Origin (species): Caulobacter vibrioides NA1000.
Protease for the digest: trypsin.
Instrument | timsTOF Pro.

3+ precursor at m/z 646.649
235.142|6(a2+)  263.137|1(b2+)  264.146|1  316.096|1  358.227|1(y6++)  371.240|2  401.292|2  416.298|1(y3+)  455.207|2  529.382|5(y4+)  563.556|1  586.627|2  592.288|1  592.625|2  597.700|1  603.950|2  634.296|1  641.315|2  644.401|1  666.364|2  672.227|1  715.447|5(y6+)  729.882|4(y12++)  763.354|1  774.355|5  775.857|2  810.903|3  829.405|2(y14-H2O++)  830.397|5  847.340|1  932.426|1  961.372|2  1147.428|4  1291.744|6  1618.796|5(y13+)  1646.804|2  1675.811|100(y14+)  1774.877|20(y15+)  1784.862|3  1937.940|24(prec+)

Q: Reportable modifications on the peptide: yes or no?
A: Affirmative: carbamidomethylation on C4.

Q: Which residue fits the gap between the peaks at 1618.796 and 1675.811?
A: A gap of 57.015 fits glycine (G), residue mass 57.021.

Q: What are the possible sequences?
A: YVGC(cam)ELRDDDADLLRK (0.99)

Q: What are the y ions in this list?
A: y3, y4, y6, y12, y13, y14 and y15.